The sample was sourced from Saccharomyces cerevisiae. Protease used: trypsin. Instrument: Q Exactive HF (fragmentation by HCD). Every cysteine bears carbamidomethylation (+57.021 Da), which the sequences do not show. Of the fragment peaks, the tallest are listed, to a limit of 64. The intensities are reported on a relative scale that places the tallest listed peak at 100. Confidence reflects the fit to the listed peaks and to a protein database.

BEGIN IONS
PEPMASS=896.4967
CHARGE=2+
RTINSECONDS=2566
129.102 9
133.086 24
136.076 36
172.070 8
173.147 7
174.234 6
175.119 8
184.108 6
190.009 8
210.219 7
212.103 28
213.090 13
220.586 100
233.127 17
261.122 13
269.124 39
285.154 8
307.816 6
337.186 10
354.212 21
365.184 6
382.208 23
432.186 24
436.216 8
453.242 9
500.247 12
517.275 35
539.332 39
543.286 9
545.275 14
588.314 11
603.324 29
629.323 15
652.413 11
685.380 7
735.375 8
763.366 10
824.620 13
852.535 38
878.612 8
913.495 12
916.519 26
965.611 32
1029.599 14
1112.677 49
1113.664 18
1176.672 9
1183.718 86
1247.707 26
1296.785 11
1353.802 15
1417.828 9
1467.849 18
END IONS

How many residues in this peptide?
Number of residues: 16.

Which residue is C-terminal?
R (arginine).

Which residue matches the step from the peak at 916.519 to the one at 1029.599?
The distance between the peaks is 113.080, which fits the residue mass of leucine or isoleucine (L/I), 113.084.

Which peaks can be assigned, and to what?
* 175.119 = y1+
* 603.324 = y5+
* 916.519 = y8+
* 1029.599 = y9+
* 1176.672 = y10+
* 1247.707 = y11+
* 1417.828 = y13+
* 261.122 = b2+
* 432.186 = b4+
* 545.275 = b5+
* 763.366 = b7+
* 652.413 = y6-CH4SO+
* 965.611 = y9-CH4SO+
* 1112.677 = y10-CH4SO+
* 1183.718 = y11-CH4SO+
* 1467.849 = y14-CH4SO+
* 233.127 = a2+
* 517.275 = a5+
* 735.375 = a7+
* 269.124 = internal PNG
* 285.154 = internal NGI
* 382.208 = internal PNGI
* 453.242 = internal PNGIA
* 136.076 = Y immonium

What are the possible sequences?
YPNGIAFLSLLPLAM[+15.9949]R
Reliability: 99%

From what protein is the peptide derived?
Sulfate adenylyltransferase (MET3, P08536), residues 249 to 264.

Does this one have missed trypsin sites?
None were missed.

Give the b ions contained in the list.
b2, b4, b5 and b7.

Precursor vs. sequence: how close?
With a calculated m/z of 896.4949, the error comes to +2.0 ppm.